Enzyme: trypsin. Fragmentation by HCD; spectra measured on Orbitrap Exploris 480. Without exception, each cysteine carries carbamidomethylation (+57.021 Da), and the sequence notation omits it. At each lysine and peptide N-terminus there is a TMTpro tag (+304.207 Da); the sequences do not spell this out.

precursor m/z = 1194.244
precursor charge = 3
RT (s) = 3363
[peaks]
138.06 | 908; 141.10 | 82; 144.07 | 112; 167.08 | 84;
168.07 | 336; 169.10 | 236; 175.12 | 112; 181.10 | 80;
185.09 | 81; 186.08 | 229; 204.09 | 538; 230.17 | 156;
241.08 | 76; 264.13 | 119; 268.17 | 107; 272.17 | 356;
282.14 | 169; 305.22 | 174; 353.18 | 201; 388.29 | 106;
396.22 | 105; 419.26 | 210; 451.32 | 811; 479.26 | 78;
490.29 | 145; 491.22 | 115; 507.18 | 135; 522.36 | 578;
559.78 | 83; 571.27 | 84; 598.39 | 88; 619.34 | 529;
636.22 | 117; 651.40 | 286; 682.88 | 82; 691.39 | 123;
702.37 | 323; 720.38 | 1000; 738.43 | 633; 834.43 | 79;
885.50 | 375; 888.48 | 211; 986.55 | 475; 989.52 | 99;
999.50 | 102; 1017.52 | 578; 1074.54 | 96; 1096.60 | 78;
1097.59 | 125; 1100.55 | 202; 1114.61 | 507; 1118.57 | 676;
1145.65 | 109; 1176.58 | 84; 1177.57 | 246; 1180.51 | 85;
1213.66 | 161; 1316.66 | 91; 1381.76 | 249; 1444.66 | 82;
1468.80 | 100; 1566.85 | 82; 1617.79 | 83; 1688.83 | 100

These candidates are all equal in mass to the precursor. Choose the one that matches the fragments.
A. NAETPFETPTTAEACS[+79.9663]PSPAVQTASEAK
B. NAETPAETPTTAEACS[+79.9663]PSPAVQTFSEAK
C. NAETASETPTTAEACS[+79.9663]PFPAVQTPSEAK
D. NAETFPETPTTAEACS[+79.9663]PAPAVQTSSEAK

B, that is, NAETPAETPTTAEACS[+79.9663]PSPAVQTFSEAK. Number of matched b and y ions: 8 for A, 20 for B, 8 for C and 8 for D.

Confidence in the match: high
Could also be: NAETPAETPTTAEACSPS[+79.9663]PAVQTFSEAK - very low
What each peak is under the best match: [(141.10, "int PA-28"), (167.08, "int PS-18"), (169.10, "int PA"), (185.09, "int PS"), (264.13, "int PSP-18"), (268.17, "int PAV"), (282.14, "int PSP"), (305.22, "cleaved tag"), (353.18, "int PSPA"), (396.22, "int PAVQ"), (419.26, "b1"), (451.32, "y1"), (490.29, "b2"), (522.36, "y2"), (571.27, "int PTTAEA"), (619.34, "b3"), (651.40, "y3"), (682.88, "y10-17^2+"), (691.39, "y10^2+"), (702.37, "b4-18"), (720.38, "b4"), (738.43, "y4"), (885.50, "y5"), (888.48, "b6"), (986.55, "y6"), (989.52, "a7"), (999.50, "b7-18"), (1017.52, "b7"), (1096.60, "y7-18"), (1097.59, "y7-17"), (1100.55, "b8-18"), (1114.61, "y7"), (1118.57, "b8"), (1316.66, "b10"), (1381.76, "y10"), (1468.80, "y11"), (1617.79, "b13"), (1688.83, "b14")]